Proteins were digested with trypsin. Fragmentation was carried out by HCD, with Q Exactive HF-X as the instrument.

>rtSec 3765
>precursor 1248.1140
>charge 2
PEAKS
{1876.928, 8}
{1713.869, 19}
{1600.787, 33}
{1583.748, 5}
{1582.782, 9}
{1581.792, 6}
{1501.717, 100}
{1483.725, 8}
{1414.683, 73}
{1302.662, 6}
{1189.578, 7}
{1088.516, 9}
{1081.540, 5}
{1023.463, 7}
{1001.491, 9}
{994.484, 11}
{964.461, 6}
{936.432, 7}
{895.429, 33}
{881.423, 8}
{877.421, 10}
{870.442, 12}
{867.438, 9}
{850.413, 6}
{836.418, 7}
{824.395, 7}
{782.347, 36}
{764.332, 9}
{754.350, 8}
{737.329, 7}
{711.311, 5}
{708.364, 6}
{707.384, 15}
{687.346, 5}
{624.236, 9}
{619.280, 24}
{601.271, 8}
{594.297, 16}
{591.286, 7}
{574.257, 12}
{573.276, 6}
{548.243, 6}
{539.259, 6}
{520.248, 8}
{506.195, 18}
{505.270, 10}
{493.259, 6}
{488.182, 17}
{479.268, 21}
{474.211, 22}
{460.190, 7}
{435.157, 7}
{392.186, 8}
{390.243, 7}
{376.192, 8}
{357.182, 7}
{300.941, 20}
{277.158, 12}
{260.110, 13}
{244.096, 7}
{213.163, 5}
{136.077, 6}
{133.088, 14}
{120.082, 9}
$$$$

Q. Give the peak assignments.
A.
* 479.268 = y4
* 594.297 = y5
* 707.384 = y6
* 870.442 = y7
* 1001.491 = y8
* 1088.516 = y9
* 1189.578 = y10
* 1414.683 = y12
* 1501.717 = y13
* 1600.787 = y14
* 1713.869 = y15
* 1876.928 = y16
* 244.096 = b3
* 506.195 = b5
* 619.280 = b6
* 782.347 = b7
* 895.429 = b8
* 1081.540 = b10
* 1483.725 = y13-H2O
* 1582.782 = y14-H2O
* 1583.748 = y14-NH3
* 488.182 = b5-H2O
* 601.271 = b6-H2O
* 764.332 = b7-H2O
* 877.421 = b8-H2O
* 591.286 = a6
* 754.350 = a7
* 867.438 = a8
* 213.163 = int LV
* 277.158 = int LY
* 376.192 = int FDL
* 390.243 = int LYL
* 392.186 = int DLY
* 435.157 = int GDFD
* 505.270 = int DLYL
* 539.259 = int FDLY
* 120.082 = imm(F)
* 136.077 = imm(Y)

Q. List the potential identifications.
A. AGDFDLYLVSPQTSMYLDGFQK 0.99

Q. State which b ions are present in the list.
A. b3, b5, b6, b7, b8 and b10.

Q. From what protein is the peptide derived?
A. PTS cellobiose transporter subunit IIB (KII88_03070, A0AB35FY55, Leuconostoc gelidum), residues 48 to 69.

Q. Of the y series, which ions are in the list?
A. y4, y5, y6, y7, y8, y9, y10, y12, y13, y14, y15 and y16.